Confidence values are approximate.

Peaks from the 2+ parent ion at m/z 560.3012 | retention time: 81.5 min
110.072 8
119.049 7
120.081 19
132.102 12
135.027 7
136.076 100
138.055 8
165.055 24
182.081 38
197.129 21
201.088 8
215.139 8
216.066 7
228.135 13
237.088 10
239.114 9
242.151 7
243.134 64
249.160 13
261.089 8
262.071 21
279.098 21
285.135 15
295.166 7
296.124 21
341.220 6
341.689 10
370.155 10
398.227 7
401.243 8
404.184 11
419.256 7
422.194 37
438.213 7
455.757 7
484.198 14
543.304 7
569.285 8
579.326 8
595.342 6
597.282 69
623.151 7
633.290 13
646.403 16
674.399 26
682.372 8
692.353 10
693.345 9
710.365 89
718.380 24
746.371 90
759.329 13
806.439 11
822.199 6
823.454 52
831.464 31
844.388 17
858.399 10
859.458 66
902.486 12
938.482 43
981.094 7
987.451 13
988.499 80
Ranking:
1) FHHPNILEL (very strong, 99%)
PTMs: none
Elemental formula: C53H78N14O13
Calculated mass: 1118.5873 Da
Precursor error: +0.5 ppm
Matched intensity: 35%
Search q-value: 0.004
Taxon: Homo sapiens
Neutral mass: 1118.588 Da
Residues the ladder does not order: F1-H2, P4-N5
Annotation:
110.072 8 immonium H
119.049 7 ?
120.081 19 immonium F
132.102 12 y1+
135.027 7 ?
136.076 100 ?
138.055 8 ?
165.055 24 ?
182.081 38 ?
197.129 21 ?
201.088 8 ?
215.139 8 ?
216.066 7 ?
228.135 13 ?
237.088 10 ?
239.114 9 ?
242.151 7 ?
243.134 64 y2-H2O+
249.160 13 ?
261.089 8 ?
262.071 21 ?
279.098 21 ?
285.135 15 b2+
295.166 7 ?
296.124 21 ?
341.220 6 NIL internal
341.689 10 ?
370.155 10 ?
398.227 7 ?
401.243 8 ?
404.184 11 b3-H2O+
419.256 7 ?
422.194 37 b3+
438.213 7 ?
455.757 7 ?
484.198 14 ?
543.304 7 ?
569.285 8 ?
579.326 8 ?
595.342 6 ?
597.282 69 ?
623.151 7 ?
633.290 13 b5+
646.403 16 ?
674.399 26 ?
682.372 8 ?
692.353 10 ?
693.345 9 ?
710.365 89 ?
718.380 24 a6+
746.371 90 b6+
759.329 13 ?
806.439 11 ?
822.199 6 ?
823.454 52 ?
831.464 31 a7+
844.388 17 ?
858.399 10 ?
859.458 66 b7+
902.486 12 ?
938.482 43 ?
981.094 7 ?
987.451 13 ?
988.499 80 b8+
Likely interfering peptide: MTHNLLLNY (2+, m/z 559.79): 182.08 = y1+, 296.12 = y2+, 370.16 = b3+, 484.20 = b4+, 597.28 = b5+, 710.37 = b6+, 823.45 = b7+

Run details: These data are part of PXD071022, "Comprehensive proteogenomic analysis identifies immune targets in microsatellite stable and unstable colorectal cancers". This sample is of Homo sapiens origin. Conditions of this sample: material: primary tumor tissue (colon); clinical group: colorectal adenocarcinoma; extract: HLA class I peptides (W6/32 immunoprecipitation). No protease step here; the peptides were measured undigested. The data come from Orbitrap Ascend.